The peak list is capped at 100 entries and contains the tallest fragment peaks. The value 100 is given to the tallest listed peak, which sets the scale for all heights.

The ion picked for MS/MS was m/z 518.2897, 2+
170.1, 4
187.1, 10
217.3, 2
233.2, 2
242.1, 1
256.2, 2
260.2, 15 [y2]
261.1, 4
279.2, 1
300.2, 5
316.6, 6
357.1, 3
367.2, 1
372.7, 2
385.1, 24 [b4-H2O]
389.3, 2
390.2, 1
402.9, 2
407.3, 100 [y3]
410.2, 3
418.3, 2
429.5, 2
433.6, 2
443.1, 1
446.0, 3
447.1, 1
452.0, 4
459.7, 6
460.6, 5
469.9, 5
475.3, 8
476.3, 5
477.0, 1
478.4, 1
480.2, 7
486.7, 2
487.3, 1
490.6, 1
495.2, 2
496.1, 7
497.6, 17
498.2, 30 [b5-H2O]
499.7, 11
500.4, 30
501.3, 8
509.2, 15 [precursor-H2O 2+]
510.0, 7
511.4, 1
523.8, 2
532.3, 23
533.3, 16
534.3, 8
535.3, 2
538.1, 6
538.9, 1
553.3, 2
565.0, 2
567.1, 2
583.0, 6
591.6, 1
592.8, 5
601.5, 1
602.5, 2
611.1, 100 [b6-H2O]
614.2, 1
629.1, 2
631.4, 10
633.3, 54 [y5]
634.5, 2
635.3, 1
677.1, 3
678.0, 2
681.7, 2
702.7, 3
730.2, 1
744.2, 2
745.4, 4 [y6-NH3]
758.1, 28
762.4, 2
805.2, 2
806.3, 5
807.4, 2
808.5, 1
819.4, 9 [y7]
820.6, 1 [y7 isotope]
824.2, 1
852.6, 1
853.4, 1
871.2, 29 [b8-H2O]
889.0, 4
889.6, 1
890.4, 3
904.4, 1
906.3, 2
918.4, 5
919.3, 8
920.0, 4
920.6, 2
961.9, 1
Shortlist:
#1 ESGELIFLK (near certain, 99%)
Mods: none
Chemical formula: C48H78N10O15
Precursor error: +0.0 ppm
Bonds covered: 4 of 8
Source protein: HMG-Y-related protein A (P0479C08.106, A0A5S6R6U8)
Residues: 66-74
Species: Oryza sativa
Order not shown by the fragments: E1-S2, G3-E4, L8-K9

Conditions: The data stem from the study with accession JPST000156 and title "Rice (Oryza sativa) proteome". organism=Oryza sativa. The sample: material: undifferentiated cultured cells; extract: tryptic digest; fraction: SCX fraction 2. The proteins underwent trypsin digestion. The experiment used LTQ Orbitrap as its mass spectrometer. Fragments were measured at unit resolution, so match them within 0.5 m/z.